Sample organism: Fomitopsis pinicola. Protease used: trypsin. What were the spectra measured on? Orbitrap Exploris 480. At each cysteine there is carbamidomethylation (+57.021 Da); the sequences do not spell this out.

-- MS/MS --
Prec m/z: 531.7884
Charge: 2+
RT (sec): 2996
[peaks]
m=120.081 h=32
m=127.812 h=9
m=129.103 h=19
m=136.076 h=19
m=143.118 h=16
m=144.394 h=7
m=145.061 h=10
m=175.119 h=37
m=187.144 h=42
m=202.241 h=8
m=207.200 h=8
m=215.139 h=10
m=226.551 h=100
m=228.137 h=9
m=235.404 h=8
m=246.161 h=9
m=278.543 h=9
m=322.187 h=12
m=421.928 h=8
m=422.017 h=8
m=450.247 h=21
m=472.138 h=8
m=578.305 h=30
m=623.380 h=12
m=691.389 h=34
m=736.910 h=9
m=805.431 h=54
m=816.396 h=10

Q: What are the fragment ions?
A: {"y1": 175.119, "y2": 322.187, "y3": 450.247, "y4": 578.305, "y5": 691.389, "y6": 805.431, "b2": 145.061, "int. LN": 228.137, "imm F": 120.081}

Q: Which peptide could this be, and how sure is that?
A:
1. SGLNLQQFR 99%

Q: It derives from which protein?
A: DNA replication licensing factor MCM5 (DAEQUDRAFT_753584, A0A165UH13, Daedalea quercina), residues 132 to 140; number of other genes with the same peptide: 1.

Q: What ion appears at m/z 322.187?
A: The m/z 322.187 peak is y2, meaning the last 2 residues (FR), charge 1+.

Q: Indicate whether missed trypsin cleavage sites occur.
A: Zero missed sites.

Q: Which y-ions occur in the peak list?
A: y1, y2, y3, y4, y5 and y6.